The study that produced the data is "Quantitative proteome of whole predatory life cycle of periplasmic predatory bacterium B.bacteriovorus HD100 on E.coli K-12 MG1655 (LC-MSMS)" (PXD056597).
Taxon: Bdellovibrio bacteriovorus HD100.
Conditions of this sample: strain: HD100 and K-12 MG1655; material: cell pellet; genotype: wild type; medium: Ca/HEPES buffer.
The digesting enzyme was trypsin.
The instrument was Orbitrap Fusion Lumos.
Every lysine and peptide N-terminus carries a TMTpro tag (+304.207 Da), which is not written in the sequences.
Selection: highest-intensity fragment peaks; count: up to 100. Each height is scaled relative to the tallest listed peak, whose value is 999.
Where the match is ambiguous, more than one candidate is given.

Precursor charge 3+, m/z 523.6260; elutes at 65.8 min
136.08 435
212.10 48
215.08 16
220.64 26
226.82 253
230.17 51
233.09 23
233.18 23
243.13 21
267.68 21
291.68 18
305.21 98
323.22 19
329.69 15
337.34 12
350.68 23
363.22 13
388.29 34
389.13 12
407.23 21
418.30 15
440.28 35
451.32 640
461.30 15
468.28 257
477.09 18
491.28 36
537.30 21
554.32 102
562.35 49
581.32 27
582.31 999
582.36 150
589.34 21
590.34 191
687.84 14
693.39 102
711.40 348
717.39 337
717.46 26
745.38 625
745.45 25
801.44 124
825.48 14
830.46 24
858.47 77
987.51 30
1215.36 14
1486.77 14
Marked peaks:
| m/z | ion |
|---|---|
| 451.32 | y1 +K |
| 582.36 | y2 +M |
| 291.68 | y2++ |
| 711.40 | y3 +E |
| 468.28 | b1 +Y |
| 582.31 | b2 +N |
| 745.38 | b3 +Y |
| 858.47 | b4 +I |
| 987.51 | b5 +E |
| 693.39 | y3-H2O |
| 440.28 | a1 |
| 554.32 | a2 |
| 717.39 | a3 |
| 830.46 | a4 |
| 243.13 | internal IE |
| 136.08 | imm Y |
| 305.21 | intact tag |
Assignment: YNYIEMK
Confidence: 0.99
Mods: only the fixed ones
Monoisotopic mass: 1567.8565 Da
Precursor error: -0.2 ppm
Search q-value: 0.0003
Source protein: Peptide deformylase (def, Q6MJL6)
Residues whose order the peaks leave open: none